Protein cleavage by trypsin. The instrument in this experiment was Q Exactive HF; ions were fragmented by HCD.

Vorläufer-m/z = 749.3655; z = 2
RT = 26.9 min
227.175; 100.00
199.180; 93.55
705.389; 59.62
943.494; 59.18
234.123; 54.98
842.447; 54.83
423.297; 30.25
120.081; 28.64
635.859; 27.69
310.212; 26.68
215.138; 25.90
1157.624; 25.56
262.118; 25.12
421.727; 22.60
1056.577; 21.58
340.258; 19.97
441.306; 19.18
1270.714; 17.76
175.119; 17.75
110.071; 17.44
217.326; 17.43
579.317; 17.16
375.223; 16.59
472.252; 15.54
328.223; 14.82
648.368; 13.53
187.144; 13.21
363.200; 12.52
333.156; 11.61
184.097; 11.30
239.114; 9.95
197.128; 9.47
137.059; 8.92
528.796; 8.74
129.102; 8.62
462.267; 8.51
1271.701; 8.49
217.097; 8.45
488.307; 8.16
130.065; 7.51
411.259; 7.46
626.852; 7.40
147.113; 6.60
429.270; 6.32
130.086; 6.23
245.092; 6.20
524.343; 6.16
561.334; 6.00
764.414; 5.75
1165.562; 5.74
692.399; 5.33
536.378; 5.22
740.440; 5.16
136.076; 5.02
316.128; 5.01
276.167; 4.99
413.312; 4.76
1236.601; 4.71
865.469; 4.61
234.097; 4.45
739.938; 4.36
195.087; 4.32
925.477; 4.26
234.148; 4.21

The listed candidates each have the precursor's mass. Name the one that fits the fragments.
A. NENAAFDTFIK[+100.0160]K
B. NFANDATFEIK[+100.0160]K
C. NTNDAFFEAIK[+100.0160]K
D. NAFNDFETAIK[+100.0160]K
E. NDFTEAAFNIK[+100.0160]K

NFANDATFEIK[+100.0160]K, candidate B.

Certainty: very strong, 99%
What each peak is: y1 (147.113), y2 (375.223), y3 (488.307), y5 (764.414), y6 (865.469), y9 (1165.562), y10 (1236.601), b2 (262.118), b3 (333.156), y1-H2O (129.102), y1-NH3 (130.086), b2-NH3 (245.092), b3-NH3 (316.128), a2 (234.123), imm F (120.081)
Further peaks fit a co-eluting peptide: LILTLTHGSVVSTR, 2+, precursor 748.94. Ions: y1 (175.119), b2 (227.175), y2 (276.167), b3 (340.258), y3 (363.200), b4 (441.306), y4 (462.267), y5 (561.334), y6 (648.368), y7 (705.389), y8 (842.447), y9 (943.494), y10 (1056.577), y11 (1157.624), y12 (1270.714)